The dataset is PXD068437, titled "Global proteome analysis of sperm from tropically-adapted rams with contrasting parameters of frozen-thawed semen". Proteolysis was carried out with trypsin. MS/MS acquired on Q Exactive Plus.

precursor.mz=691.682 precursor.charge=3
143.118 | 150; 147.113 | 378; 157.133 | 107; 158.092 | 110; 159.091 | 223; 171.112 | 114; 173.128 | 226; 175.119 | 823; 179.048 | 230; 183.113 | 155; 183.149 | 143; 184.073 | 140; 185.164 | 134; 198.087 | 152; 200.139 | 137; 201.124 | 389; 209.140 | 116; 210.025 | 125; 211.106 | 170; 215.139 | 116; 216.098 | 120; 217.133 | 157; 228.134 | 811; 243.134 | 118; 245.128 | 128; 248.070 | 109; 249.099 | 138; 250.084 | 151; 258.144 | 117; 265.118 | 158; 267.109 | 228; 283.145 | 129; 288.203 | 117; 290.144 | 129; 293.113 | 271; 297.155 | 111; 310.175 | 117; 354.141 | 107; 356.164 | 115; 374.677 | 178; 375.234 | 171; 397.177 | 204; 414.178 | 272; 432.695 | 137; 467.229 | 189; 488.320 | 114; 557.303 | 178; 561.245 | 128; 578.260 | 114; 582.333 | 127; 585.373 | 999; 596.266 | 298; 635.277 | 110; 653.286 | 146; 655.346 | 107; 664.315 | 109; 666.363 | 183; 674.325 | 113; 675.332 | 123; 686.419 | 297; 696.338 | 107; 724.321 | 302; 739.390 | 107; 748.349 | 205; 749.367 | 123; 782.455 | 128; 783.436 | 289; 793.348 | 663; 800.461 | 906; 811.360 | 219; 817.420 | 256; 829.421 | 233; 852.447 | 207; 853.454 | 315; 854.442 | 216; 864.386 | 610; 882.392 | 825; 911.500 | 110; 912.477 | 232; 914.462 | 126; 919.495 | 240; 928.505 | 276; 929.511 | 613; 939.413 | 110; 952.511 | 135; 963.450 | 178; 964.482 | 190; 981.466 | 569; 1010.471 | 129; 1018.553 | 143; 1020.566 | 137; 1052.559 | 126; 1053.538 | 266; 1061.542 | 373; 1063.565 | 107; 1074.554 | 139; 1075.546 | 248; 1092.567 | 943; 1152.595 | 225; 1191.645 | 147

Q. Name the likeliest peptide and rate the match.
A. HTDLEGASAVYENTPISLR
Match confidence: 0.99
Other candidates: none

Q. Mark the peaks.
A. 175.12 = y1, 288.20 = y2, 375.23 = y3, 488.32 = y4, 585.37 = y5, 686.42 = y6, 800.46 = y7, 929.51 = y8, 1092.57 = y9, 1191.65 = y10, 739.39 = y14²⁺, 354.14 = b3, 467.23 = b4, 596.27 = b5, 653.29 = b6, 724.32 = b7, 811.36 = b8, 882.39 = b9, 981.47 = b10, 793.35 = b15²⁺, 158.09 = y1-NH3, 782.46 = y7-H2O, 783.44 = y7-NH3, 911.50 = y8-H2O, 912.48 = y8-NH3, 1074.55 = y9-H2O, 1075.55 = y9-NH3, 666.36 = y12-H2O²⁺, 578.26 = b5-H2O, 635.28 = b6-H2O, 397.18 = b8-H2O²⁺, 864.39 = b9-H2O, 432.70 = b9-H2O²⁺, 963.45 = b10-H2O, 143.12 = internal-AV-CO, 171.11 = internal-AV, 173.13 = internal-IS-CO, 183.11 = internal-IS-H2O, 198.09 = internal-NT-H2O, 201.12 = internal-IS, 215.14 = internal-LE-CO, 216.10 = internal-NT, 243.13 = internal-LE, 258.14 = internal-SAV, 265.12 = internal-YE-CO, 293.11 = internal-YE

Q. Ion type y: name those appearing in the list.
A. y1, y2, y3, y4, y5, y6, y7, y8, y9, y10 and y14.